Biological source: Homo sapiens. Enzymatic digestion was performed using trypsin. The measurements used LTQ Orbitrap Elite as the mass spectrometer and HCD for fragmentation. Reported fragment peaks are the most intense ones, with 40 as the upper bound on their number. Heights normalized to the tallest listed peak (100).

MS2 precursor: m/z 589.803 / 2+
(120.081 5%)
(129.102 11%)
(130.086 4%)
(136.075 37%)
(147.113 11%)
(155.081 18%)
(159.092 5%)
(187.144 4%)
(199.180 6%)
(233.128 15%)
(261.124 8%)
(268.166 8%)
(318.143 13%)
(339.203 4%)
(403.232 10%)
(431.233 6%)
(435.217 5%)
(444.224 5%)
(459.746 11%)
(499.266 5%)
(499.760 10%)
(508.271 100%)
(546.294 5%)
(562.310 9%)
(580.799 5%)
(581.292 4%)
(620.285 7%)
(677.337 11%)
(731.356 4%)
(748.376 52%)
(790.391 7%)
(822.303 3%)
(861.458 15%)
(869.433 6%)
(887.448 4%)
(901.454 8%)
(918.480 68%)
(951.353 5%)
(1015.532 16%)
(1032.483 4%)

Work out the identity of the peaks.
[(147.113, "y1"), (562.310, "y4"), (677.337, "y5"), (748.376, "y6"), (861.458, "y7"), (918.480, "y8"), (459.746, "y8++"), (1015.532, "y9"), (508.271, "y9++"), (261.124, "b2"), (318.143, "b3"), (431.233, "b4"), (1032.483, "b9"), (129.102, "y1-H2O"), (130.086, "y1-NH3"), (731.356, "y6-NH3"), (901.454, "y8-NH3"), (499.266, "y9-H2O++"), (499.760, "y9-NH3++"), (233.128, "a2"), (403.232, "a4"), (580.799, "prec-H2O++"), (581.292, "prec-NH3++"), (155.081, "PG internal"), (268.166, "PGI internal"), (339.203, "PGIA internal"), (136.075, "immonium Y")]

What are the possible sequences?
YPGIADRMQK
Match confidence: 99%

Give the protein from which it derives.
Actin, cytoplasmic 2 (ACTG1, P63261), residues 306 to 315; it is shared, with other genes numbering 6.

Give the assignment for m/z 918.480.
Ion: y8. m/z: 918.480. Corresponds to the last 8 residues (GIADRMQK), charge 1+.

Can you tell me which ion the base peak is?
Ion y9++ is the peak at m/z 508.271: the last 9 residues (PGIADRMQK), charge 2+.

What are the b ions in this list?
b2, b3, b4 and b9.